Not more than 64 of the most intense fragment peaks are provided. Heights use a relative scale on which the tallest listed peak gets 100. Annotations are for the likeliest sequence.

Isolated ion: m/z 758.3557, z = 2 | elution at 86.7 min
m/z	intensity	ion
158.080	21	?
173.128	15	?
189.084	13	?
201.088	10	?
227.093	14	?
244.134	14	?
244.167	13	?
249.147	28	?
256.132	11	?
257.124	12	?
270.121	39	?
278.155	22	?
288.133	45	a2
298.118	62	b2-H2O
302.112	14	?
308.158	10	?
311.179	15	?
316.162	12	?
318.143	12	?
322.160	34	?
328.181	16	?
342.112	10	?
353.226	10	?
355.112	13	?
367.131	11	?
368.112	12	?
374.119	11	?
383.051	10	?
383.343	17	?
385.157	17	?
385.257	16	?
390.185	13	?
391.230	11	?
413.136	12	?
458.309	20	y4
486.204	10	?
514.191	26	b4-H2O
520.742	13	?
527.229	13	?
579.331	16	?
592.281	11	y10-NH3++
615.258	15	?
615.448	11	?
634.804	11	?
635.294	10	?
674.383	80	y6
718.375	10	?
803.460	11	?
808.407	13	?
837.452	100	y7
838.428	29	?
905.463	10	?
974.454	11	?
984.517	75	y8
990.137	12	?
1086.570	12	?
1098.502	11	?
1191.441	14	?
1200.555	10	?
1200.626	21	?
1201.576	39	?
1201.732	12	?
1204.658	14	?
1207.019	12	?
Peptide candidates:
* EWDTFYSEILGR (prob. 0.85)
Elemental formula: C70H98N16O22; Monoisotopic mass: 1514.7042 Da; Error: -4.8 ppm; Intensity explained: 34%; Order taken from the database: E1-T4, S7-E8, I9-R12

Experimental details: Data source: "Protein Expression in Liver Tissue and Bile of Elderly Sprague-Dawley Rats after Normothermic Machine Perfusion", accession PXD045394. The sample was prepared from Rattus norvegicus. Sample conditions: strain: Sprague-Dawley; material: liver tissue. The protein sample was treated with trypsin for digestion. The mass spectrometer was impact II.